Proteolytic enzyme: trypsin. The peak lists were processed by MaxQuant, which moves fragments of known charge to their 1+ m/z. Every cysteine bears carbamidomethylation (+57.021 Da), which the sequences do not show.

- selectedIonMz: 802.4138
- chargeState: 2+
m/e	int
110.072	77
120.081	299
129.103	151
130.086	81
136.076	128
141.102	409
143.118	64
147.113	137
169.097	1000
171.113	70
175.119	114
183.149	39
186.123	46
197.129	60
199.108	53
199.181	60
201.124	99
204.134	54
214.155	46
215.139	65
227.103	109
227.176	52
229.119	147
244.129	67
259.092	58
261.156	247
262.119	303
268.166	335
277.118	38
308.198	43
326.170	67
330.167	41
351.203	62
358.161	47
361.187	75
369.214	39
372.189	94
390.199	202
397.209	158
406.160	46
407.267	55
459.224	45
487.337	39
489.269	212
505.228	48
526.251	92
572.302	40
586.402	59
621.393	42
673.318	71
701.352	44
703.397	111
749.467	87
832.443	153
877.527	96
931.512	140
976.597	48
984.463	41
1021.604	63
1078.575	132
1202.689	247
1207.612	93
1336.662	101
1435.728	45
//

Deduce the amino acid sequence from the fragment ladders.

Precursor: m/z 802.4138; charge: 2+; neutral mass: 1602.813 Da.

Beginning at water plus a proton (19.018), read the y ions from the C-terminus:
y1 147.113: +128.095 = K
y2 204.134: +57.021 = G
y3 261.156: +57.022 = G
y4 390.199: +129.043 = E
y5 489.269: +99.070 = V
y7 703.397: +214.128 = maybe L/I + T; order not shown
y8 832.443: +129.046 = E
y9 931.512: +99.069 = V
y10 1078.575: +147.063 = F
y11 1207.612: +129.037 = E
y12 1336.662: +129.050 = E
y13 1435.728: +99.066 = V
Difference between MH+ and the last y ion: 168.09 = maybe A + P; order not shown

Reading the b ions from the N-terminus, with a proton (1.007) as the start:
b2 169.097: +168.090 = maybe A + P; order not shown
b3 268.166: +99.069 = V
b4 397.209: +129.043 = E
b5 526.251: +129.042 = E
b6 673.318: +147.067 = F

Together the steps give {168.090}VEEFVE{214.128}VEGGK, with each open stretch written as its mass.

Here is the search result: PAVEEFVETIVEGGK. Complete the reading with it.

PA accounts for the 168.090 gap (calc. 168.090).
TI accounts for the 214.128 gap (calc. 214.132).
Whole peptide: calculated 1602.814 Da, measured 1602.813.

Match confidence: 99%
Peak assignments: imm(F) at 120.081, y(1)-H2O at 129.103, y(1)-NH3 at 130.086, a(2) at 141.102, AV-CO internal at 143.118, y(1) at 147.113, b(2) at 169.097, AV internal at 171.113, y(2)-H2O at 186.123, TI-H2O internal at 197.129, VE-CO internal at 201.124, y(2) at 204.134, TI internal at 215.139, VE internal at 229.119, y(3)-NH3 at 244.129, EE internal at 259.092, y(3) at 261.156, b(3) at 268.166, EF internal at 277.118, VET internal at 330.167, VEE internal at 358.161, a(4) at 369.214, y(4)-H2O at 372.189, y(4) at 390.199, b(4) at 397.209, EEF internal at 406.160, y(5) at 489.269, VEEF internal at 505.228, b(5) at 526.251, b(6) at 673.318, y(7) at 703.397, y(8) at 832.443, y(9) at 931.512, b(9)-H2O at 984.463, y(10) at 1078.575, y(11) at 1207.612, y(12) at 1336.662, y(13) at 1435.728